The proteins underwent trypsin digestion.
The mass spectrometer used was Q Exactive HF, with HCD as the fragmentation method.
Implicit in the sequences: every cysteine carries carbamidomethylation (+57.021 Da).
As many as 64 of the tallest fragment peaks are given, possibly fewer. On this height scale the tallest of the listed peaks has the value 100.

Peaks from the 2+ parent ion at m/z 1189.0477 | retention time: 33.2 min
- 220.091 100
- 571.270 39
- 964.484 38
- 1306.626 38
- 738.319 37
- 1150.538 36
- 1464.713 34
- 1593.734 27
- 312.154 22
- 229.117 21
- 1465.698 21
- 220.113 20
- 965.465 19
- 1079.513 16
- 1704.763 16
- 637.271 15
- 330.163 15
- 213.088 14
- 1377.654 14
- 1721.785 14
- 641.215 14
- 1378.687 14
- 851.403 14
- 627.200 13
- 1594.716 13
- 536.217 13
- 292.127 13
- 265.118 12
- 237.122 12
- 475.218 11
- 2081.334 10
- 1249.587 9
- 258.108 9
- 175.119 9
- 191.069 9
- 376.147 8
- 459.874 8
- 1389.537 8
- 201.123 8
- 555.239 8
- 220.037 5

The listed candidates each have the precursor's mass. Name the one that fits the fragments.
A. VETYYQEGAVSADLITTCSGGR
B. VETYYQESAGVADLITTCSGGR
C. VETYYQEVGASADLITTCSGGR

Answer: B
Matching b and y ions: 13 for A, 15 for B and 13 for C.

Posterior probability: 0.99
Peak assignments:
- y1, 175.119
- a2, 201.123
- b2, 229.117
- internal TY-28, 237.122
- internal QE, 258.108
- internal TY, 265.118
- internal YQ, 292.127
- b3-18, 312.154
- b3, 330.163
- b4-18, 475.218
- y5, 536.217
- y6, 637.271
- y7, 738.319
- y8, 851.403
- y9, 964.484
- y10, 1079.513
- y11, 1150.538
- y13, 1306.626
- y14, 1377.654
- y15, 1464.713
- y16, 1593.734
- y17-17, 1704.763
- y17, 1721.785